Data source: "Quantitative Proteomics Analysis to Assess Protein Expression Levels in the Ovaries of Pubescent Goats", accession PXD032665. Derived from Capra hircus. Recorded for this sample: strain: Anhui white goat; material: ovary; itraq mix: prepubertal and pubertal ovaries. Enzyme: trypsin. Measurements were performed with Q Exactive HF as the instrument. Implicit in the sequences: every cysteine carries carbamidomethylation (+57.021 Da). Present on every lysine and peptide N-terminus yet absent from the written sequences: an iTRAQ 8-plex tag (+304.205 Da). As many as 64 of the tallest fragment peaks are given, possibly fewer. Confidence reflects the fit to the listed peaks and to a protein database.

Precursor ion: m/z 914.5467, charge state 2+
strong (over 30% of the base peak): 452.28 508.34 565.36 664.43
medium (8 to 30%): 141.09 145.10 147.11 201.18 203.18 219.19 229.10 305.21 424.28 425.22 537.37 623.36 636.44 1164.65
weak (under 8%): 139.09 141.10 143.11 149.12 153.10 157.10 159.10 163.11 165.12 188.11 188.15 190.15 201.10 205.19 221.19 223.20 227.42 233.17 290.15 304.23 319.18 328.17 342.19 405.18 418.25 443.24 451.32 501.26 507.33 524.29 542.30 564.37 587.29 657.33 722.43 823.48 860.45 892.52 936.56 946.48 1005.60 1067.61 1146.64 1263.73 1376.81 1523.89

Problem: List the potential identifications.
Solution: FIVPMLTVDGK, probability 0.99

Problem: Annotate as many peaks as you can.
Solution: {"int. PM-CO": 201.10, "int. PM": 229.10, "cleaved tag": 305.21, "int. VPM": 328.17, "int. PML": 342.19, "a1": 424.28, "y1": 451.32, "b1": 452.28, "y2": 508.34, "a2": 537.37, "int. PMLTV": 542.30, "b2": 565.36, "y3": 623.36, "a3": 636.44, "b3": 664.43, "y4": 722.43, "y5": 823.48, "b5": 892.52, "y6": 936.56, "b6": 1005.60, "y7": 1067.61, "y8-H2O": 1146.64, "y8": 1164.65, "y9": 1263.73, "y10": 1376.81}

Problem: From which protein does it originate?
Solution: Aldo-keto reductase family 1 member A1 (A0A8C2RVP2), residues 389 to 399 (shared; other genes: 3).

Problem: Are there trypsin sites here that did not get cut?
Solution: There are none.

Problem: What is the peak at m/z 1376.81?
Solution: You are looking at y10 at m/z 1376.81, which corresponds to the last 10 residues (IVPMLTVDGK), charge 1+.